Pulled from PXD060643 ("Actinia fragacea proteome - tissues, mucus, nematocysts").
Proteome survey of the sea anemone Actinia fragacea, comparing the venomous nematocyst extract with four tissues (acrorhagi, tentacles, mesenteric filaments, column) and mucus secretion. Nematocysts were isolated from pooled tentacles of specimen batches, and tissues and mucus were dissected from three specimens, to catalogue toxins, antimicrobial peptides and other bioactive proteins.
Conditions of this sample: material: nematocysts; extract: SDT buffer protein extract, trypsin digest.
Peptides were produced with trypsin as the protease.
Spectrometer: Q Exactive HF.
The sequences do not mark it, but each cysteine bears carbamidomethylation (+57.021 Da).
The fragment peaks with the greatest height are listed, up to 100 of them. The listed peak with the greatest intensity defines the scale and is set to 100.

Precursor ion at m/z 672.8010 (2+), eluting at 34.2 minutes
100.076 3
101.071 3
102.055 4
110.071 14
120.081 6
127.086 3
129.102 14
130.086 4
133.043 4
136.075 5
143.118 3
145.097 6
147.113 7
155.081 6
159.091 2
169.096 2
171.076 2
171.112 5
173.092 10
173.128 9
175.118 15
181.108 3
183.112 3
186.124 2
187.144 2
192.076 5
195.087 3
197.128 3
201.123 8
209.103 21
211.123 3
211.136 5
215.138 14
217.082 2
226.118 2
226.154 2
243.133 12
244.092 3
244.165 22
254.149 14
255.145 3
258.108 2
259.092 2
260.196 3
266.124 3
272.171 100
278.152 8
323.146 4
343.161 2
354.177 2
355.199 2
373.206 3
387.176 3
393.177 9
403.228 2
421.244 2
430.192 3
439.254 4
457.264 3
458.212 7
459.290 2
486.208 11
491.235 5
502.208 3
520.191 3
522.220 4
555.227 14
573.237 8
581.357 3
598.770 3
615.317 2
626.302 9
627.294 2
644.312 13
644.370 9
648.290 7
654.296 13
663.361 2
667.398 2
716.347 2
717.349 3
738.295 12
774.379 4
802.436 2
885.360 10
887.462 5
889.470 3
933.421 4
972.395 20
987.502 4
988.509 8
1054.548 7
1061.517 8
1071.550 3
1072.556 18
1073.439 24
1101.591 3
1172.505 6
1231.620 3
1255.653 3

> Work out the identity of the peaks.
147.11 y1; 278.15 y2; 393.18 y3; 522.22 y4; 738.30 y6; 885.36 y7; 972.40 y8; 1073.44 y9; 1172.51 y10; 173.09 b2; 373.21 b4; 129.10 y1-H2O; 130.09 y1-NH3; 155.08 b2-H2O; 254.15 b3-H2O; 355.20 b4-H2O; 145.10 a2; 244.17 a3; 102.06 Imm-E; 120.08 Imm-F

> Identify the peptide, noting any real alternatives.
{"ATVTSFSEEDMK": "99%"}

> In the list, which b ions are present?
b2 and b4.